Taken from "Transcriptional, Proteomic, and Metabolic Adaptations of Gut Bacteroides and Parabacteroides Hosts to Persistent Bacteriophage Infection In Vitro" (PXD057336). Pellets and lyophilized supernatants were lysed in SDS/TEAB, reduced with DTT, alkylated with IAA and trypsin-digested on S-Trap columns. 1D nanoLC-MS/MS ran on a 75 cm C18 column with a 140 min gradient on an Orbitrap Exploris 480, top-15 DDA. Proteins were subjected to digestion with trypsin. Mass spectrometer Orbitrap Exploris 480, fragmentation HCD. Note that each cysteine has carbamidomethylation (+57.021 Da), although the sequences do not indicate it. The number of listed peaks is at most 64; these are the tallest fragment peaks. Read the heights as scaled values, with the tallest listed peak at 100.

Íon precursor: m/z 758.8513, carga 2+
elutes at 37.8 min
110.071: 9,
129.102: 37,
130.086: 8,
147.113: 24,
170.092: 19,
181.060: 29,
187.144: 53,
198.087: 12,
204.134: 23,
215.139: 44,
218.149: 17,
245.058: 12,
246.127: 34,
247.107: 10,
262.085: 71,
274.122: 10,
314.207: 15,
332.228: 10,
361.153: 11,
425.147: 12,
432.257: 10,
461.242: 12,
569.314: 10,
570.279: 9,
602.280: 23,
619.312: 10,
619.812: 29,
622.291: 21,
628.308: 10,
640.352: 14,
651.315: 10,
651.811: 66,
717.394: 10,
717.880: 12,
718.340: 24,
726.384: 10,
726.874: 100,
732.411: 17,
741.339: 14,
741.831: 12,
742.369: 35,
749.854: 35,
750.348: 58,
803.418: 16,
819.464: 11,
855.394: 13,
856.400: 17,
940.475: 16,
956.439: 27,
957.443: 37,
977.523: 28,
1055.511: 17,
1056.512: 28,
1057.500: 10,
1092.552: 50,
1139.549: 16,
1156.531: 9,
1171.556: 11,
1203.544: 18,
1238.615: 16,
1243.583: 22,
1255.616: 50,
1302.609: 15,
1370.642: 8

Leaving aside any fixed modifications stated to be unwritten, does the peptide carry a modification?
No, there is none to report.

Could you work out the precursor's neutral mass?
The m/z less the proton mass (1.00728), all multiplied by 2, is 1515.688 Da.

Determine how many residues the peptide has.
It contains 13 residues.

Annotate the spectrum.
y4 at 432.257, y5 at 569.314, y6 at 640.352, y7 at 803.418, y8 at 940.475, y9 at 1055.511, y11 at 1243.583, y11++ at 622.291, b2 at 274.122, b3 at 361.153, a2 at 246.127, prec-H2O++ at 749.854, Imm-H at 110.071

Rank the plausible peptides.
  CISTDHYAHGSLR | 0.99
Looks chimeric with: TIVM[+15.9949]VTHNEEQAK/2 at m/z 758.38, with y1 at 147.113, b2 at 215.139, y2 at 218.149, b3 at 314.207, b4 at 461.242, y6 at 718.340, y7 at 855.394, y8 at 956.439